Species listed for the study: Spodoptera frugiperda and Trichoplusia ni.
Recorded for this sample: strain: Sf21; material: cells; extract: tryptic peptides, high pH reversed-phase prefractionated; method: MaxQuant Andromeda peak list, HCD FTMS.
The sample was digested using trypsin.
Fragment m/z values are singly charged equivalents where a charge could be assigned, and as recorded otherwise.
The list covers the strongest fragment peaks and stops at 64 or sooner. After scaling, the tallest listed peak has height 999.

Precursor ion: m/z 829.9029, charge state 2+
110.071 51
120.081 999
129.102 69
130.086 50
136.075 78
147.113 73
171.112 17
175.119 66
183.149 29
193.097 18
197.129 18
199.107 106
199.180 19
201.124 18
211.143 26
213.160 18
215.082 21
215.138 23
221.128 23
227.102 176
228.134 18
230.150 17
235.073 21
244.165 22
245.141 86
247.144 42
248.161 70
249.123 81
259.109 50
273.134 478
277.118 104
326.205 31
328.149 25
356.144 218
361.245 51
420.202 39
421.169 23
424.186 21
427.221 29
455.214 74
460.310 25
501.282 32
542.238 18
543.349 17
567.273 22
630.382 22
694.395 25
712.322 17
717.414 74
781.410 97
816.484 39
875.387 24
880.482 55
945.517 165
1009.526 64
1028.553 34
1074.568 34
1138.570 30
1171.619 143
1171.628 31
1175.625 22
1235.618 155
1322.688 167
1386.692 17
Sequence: [Formyl]-TFFPEEVSSM[Oxidation]VLTK
Certainty: probable
Alternatives: -
Elemental formula: C75H115N15O25S
Monoisotopic mass: 1657.7909 Da
Matched intensity: 63%
Backbone bonds with an ion: 10 of 13
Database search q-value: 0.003
Matched peaks:
| m/z | ion |
|---|---|
| 147.113 | y1 |
| 248.161 | y2 |
| 361.245 | y3 |
| 460.310 | y4 |
| 781.410 | y7 |
| 880.482 | y8 |
| 1009.526 | y9 |
| 1138.570 | y10 |
| 1235.618 | y11 |
| 277.118 | b2 |
| 424.186 | b3 |
| 129.102 | y1-18 |
| 130.086 | y1-17 |
| 230.150 | y2-18 |
| 543.349 | y5-64 |
| 630.382 | y6-64 |
| 717.414 | y7-64 |
| 816.484 | y8-64 |
| 1074.568 | y10-64 |
| 1171.619 | y11-64 |
| 259.109 | b2-18 |
| 249.123 | a2 |
| 197.129 | int(LT-18) |
| 199.107 | int(PE-28) |
| 213.160 | int(VL) |
| 215.138 | int(LT) |
| 227.102 | int(PE) |
| 235.073 | int(SM[Oxidation]) |
| 356.144 | int(PEE) |
| 455.214 | int(PEEV) |
| 120.081 | imm F |